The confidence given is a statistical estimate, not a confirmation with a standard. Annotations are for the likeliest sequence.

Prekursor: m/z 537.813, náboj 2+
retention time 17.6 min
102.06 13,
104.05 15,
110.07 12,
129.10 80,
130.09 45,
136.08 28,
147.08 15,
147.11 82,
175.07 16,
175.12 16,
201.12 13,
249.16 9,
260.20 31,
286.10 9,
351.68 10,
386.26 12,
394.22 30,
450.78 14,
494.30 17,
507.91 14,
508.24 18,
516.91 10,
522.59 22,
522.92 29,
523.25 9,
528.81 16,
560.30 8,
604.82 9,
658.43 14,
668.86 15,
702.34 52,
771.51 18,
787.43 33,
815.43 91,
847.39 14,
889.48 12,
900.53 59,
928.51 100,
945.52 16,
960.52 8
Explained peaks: 147.11 [y1]; 260.20 [y2]; 658.43 [y5]; 771.51 [y6]; 386.26 [y6^2]; 450.78 [y7^2]; 494.30 [y8^2]; 175.07 [b2]; 702.34 [b6]; 351.68 [b6^2]; 815.43 [b7]; 928.51 [b8]; 129.10 [y1-H2O]; 130.09 [y1-NH3]; 286.10 [b3-H2O]; 147.08 [a2]; 787.43 [a7]; 528.81 [prec-H2O^2]; 102.06 [imm. E]
Rank 1: SSEIREILK
Certainty: secure
Elemental formula: C46H83N13O16 | Calculated mass: 1073.6081 Da | Bonds covered: 7 of 8 | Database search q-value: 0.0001 | Organism: Methanococcus maripaludis | Order not shown by the fragments: R5-E6

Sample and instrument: The study's record names Nitratidesulfovibrio vulgaris str. Hildenborough and Methanococcus maripaludis S2. Sample conditions: treatment: monoculture; material: whole cells; medium: CCMA medium, anaerobic, 37 °C; time: stationary phase. The digesting enzyme was trypsin. Acquisition: HCD on Orbitrap Exploris 480.